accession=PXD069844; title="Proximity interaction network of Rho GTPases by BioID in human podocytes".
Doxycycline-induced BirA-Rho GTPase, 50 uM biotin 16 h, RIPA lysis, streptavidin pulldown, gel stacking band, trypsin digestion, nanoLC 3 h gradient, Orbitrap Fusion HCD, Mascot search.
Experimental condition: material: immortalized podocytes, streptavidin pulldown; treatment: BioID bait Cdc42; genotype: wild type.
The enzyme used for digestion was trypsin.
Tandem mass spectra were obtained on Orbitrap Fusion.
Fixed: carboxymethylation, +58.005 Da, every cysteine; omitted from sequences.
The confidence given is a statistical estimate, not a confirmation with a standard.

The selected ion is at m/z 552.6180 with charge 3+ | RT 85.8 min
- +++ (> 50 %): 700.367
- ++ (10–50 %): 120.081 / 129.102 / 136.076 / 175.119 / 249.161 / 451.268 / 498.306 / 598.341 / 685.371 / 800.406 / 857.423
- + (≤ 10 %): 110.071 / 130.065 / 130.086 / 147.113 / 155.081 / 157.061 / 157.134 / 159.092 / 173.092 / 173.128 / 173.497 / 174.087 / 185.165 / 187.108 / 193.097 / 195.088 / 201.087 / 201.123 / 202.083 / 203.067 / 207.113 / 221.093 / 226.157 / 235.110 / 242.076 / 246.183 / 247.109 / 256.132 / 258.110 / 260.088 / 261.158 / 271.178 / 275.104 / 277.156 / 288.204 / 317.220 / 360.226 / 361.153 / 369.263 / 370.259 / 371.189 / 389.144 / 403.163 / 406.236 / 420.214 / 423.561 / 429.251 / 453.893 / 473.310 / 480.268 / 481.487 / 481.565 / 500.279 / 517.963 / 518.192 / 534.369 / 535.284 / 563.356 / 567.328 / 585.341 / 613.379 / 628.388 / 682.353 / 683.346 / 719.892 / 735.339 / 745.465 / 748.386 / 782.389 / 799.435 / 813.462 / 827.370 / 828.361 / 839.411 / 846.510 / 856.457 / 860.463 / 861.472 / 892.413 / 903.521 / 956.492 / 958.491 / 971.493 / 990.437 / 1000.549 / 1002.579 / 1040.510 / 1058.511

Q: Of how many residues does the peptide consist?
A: Residues: 14.

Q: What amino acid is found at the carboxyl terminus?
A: Arginine [R].

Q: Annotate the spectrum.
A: 175.119: y1, 288.204: y2, 451.268: y3, 598.341: y4, 685.371: y5, 800.406: y6, 857.423: y7, 956.492: y8, 369.263: b3, 498.306: b4, 585.341: b5, 700.367: b6, 799.435: b7, 856.457: b8, 971.493: b9, 1058.511: b10, 271.178: y2-NH3, 782.389: y6-H2O, 839.411: y7-H2O, 567.328: b5-H2O, 682.353: b6-H2O, 683.346: b6-NH3, 420.214: b8-NH3++, 1040.510: b10-H2O, 203.067: int SD, 207.113: int SF-CO, 235.110: int SF, 242.076: int GDS-H2O, 249.161: int YI-CO, 260.088: int GDS, 277.156: int YI, 120.081: imm F, 136.076: imm Y

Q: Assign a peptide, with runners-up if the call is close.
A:
1. RIVESDVGDSFYIR	0.99

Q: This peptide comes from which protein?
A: Tight junction protein 1 (TJP1, Q07157), residues 509 to 522.

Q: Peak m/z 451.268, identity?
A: m/z 451.268 = y3; the last 3 residues (YIR), charge 1+.